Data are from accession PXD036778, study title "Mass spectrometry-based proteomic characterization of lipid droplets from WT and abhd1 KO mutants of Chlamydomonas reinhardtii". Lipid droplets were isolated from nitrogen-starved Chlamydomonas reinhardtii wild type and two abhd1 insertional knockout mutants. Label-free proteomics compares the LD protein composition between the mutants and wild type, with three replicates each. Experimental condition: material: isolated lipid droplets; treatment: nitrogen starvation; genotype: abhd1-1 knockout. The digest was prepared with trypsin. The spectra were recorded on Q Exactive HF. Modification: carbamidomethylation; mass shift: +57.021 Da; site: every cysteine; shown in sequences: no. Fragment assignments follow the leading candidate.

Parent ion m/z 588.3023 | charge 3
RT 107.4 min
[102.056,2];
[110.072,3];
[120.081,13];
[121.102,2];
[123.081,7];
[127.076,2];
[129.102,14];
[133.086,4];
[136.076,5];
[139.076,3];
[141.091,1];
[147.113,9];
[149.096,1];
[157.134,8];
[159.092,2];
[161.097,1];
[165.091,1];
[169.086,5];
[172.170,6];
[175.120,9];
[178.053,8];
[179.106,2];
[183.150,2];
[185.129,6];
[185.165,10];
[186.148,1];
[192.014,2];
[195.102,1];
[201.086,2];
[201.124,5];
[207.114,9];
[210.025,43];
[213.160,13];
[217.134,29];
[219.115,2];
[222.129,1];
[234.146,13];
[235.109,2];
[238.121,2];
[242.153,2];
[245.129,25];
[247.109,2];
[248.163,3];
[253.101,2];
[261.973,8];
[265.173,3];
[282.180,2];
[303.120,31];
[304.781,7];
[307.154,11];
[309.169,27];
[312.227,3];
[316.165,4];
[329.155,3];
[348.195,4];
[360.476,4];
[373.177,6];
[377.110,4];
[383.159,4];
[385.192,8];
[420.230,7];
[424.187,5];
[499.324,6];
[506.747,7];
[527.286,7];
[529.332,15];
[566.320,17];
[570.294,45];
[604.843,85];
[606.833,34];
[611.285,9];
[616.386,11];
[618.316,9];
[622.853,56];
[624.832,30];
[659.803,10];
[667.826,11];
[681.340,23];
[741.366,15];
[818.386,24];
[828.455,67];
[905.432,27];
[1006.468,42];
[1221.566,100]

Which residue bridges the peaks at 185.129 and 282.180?
The spacing of 97.051 matches proline (P), whose residue mass is 97.053.

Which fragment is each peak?
110.072 = immonium H; 120.081 = immonium F; 129.102 = y1-H2O; 147.113 = y1; 157.134 = a2; 159.092 = immonium W; 185.129 = b2; 234.146 = y2; 282.180 = b3; 316.165 = internal APF; 420.230 = y3; 611.285 = y10^2; 667.826 = y11^2; 681.340 = y5; 741.366 = y12^2; 818.386 = y6; 905.432 = y7; 1006.468 = y8; 1221.566 = y10

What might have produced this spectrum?
LAPFLSQTSHNFWSK (99%)

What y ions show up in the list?
y1, y2, y3, y5, y6, y7, y8, y10, y11 and y12.

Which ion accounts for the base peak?
What appears at m/z 1221.566 is y10, namely the last 10 residues (SQTSHNFWSK), charge 1+.